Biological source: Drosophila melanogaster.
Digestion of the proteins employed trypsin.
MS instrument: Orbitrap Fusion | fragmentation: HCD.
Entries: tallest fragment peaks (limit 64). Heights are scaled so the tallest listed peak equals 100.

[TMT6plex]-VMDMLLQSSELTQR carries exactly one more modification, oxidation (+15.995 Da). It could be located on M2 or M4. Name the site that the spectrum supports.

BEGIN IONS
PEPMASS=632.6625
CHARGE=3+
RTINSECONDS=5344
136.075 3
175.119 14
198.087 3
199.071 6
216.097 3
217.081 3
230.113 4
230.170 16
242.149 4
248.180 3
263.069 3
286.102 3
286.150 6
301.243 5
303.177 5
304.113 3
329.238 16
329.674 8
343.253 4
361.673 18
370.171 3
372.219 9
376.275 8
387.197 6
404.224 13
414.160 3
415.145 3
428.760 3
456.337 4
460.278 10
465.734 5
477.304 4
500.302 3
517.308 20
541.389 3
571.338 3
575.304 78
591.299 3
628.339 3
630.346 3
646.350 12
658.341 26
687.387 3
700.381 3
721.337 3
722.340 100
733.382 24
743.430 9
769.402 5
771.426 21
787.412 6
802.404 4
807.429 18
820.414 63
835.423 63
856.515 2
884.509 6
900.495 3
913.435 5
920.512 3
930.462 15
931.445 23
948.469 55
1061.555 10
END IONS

The modification is placed on M4, which gives [TMT6plex]-VMDM[Oxidation]LLQSSELTQR. Evidence: b2 at 460.278 and b3 at 575.304. Fits M4. Does not fit M2.

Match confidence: 99%
Marked peaks: 175.119 y1, 303.177 y2, 404.224 y3, 517.308 y4, 646.350 y5, 733.382 y6, 820.414 y7, 948.469 y8, 1061.555 y9, 329.238 b1, 460.278 b2, 575.304 b3, 722.340 b4, 835.423 b5, 286.150 y2-NH3, 387.197 y3-NH3, 628.339 y5-H2O, 802.404 y7-H2O, 930.462 y8-H2O, 931.445 y8-NH3, 465.734 y8-H2O++, 658.341 b4-CH4SO, 771.426 b5-CH4SO, 884.509 b6-CH4SO, 301.243 a1, 807.429 a5, 198.087 internal QS-H2O, 199.071 internal SE-H2O, 216.097 internal QS, 217.081 internal SE, 230.113 internal TQ, 242.149 internal LQ, 263.069 internal DM[Oxidation], 286.102 internal SSE-H2O, 304.113 internal SSE, 230.170 whole tag